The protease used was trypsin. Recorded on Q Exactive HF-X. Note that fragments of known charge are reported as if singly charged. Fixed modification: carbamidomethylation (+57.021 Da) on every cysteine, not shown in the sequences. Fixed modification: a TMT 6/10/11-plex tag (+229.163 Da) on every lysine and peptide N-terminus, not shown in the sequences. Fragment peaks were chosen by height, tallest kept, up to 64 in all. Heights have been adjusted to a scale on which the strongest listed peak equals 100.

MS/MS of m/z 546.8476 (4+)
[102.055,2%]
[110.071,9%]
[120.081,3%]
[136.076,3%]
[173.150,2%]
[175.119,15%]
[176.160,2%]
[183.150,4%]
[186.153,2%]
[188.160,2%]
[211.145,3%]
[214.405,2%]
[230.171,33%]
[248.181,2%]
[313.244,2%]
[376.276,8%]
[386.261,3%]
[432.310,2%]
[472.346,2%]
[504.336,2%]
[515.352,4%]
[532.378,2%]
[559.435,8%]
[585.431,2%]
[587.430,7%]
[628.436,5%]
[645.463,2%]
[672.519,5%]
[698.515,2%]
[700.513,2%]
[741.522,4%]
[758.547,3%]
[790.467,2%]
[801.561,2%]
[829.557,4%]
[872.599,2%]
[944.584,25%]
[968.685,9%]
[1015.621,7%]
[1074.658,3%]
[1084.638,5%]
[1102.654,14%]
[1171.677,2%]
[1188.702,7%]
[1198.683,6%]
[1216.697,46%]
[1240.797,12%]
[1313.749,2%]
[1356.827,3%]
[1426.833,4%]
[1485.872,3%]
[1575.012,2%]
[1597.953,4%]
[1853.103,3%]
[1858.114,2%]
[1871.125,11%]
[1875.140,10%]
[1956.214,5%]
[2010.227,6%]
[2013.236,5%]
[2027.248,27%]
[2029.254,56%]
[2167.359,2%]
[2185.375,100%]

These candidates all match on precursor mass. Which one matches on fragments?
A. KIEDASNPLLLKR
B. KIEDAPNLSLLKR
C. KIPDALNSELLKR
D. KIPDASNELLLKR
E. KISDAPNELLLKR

A - KIEDASNPLLLKR. Number of matched b and y ions: 16 for A, 13 for B, 9 for C, 10 for D and 10 for E.

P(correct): 0.99
Marked peaks:
1216.697 → b7
230.171 → tag ion
944.584 → b4
175.119 → y1
1102.654 → b6
1240.797 → y9
968.685 → y6
559.435 → a1
1188.702 → a7
1015.621 → b5
587.430 → b1
1198.683 → b7-H2O
1084.638 → b6-H2O
672.519 → a2
628.436 → y3-NH3
1597.953 → y12
829.557 → b3
741.522 → y4-NH3
1426.833 → b9
515.352 → y2-NH3
758.547 → y4
1074.658 → a6
1313.749 → b8
801.561 → a3
700.513 → b2
645.463 → y3
102.055 → immonium E
790.467 → y12-H2O++
532.378 → y2